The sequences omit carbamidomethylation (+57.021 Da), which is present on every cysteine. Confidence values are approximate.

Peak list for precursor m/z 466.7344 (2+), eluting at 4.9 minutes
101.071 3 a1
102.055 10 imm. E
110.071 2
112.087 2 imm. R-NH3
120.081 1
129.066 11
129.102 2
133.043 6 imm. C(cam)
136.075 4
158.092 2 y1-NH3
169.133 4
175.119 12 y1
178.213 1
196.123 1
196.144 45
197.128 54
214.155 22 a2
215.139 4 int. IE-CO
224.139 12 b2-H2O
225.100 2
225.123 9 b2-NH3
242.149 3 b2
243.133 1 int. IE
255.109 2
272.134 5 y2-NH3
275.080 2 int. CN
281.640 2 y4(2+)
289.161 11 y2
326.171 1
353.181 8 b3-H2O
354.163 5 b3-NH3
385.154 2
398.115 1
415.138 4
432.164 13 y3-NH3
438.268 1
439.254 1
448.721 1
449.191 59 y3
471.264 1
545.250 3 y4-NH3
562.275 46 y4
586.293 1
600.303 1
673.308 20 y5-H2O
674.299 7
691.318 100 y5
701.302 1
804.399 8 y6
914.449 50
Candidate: QIEICNR
ID confidence: near certain
Formula: C37H65N13O13S; Monoisotopic mass: 931.4546 Da; Explained intensity: 64%; Cleavages seen: 6 of 6; Order not shown by the fragments: none

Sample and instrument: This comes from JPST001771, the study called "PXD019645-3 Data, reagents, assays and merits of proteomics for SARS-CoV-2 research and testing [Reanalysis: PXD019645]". Conditions of this sample: material: cells. Digestion was done with trypsin. The mass spectrometer used for acquisition was Orbitrap Fusion Lumos.